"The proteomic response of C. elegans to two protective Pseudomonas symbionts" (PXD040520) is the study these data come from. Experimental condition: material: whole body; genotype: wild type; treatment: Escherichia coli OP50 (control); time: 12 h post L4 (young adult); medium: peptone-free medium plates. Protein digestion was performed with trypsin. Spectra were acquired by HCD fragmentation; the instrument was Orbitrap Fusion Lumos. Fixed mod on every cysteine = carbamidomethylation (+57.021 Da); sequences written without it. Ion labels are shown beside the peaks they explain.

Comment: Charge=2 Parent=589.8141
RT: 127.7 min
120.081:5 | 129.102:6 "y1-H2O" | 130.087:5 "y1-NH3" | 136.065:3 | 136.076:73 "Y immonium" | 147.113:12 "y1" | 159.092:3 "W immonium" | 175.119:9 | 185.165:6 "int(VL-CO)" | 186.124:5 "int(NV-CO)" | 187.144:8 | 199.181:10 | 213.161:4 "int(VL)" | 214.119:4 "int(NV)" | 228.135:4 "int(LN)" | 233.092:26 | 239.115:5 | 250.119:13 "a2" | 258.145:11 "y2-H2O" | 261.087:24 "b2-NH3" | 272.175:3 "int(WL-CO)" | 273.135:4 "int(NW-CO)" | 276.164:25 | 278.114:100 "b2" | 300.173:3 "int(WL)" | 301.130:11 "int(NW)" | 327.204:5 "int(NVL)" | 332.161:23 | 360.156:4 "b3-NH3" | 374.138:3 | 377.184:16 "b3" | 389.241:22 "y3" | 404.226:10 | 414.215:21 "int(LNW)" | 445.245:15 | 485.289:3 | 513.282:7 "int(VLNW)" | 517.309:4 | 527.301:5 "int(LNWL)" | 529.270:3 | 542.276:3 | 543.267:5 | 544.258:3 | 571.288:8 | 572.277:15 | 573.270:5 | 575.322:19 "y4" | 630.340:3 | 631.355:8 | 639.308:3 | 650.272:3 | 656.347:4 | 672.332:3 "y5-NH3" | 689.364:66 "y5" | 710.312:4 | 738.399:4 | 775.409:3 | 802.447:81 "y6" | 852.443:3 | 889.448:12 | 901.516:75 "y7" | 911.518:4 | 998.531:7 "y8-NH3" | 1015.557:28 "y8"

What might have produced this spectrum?
1) YNVLNWLEK	0.99

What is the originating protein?
Myosin-1 (myo-1, P02567), residues 588 to 596.

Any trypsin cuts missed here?
It has none.